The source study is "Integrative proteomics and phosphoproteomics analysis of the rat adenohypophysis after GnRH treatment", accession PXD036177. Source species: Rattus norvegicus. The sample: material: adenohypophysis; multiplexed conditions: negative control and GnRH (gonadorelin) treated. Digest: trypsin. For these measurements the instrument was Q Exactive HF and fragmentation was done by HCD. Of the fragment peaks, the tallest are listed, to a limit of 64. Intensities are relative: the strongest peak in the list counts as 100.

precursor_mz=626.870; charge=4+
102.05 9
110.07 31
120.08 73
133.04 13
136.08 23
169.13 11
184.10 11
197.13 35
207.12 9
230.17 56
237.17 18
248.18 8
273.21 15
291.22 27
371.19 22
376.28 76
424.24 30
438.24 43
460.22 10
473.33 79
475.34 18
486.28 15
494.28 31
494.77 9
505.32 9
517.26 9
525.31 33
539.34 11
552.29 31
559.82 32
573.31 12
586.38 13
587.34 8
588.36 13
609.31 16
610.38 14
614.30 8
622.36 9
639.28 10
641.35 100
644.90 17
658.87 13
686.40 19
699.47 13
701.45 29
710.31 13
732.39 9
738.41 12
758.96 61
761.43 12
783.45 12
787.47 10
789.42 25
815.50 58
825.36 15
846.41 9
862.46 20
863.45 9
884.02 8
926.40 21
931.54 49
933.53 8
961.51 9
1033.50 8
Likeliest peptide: [TMT6plex]-TYFPHLDLK[TMT6plex]PGSSQVK[TMT6plex] (prob. 0.99)
Source protein: Globin d1 (Hbq1b, A0A1K0GGD5)
Taxon: Rattus norvegicus
Measured neutral mass: 2503.451 Da
Order taken from the database: T1-Y2, P4-H5, P10-Q14
Marked peaks:
641.35	b3
376.28	y1
120.08	imm(F)
758.96	y10 2+
815.50	y11 2+
230.17	cleaved tag
931.54	y7
438.24	b5 2+
525.31	b9 3+
494.28	b2
110.07	imm(H)
552.29	b7 2+
701.45	y9 2+
136.08	imm(Y)
475.34	y2
644.90	y8 2+
586.38	y3-NH3
787.47	b9 2+
622.36	parent-H2O 4+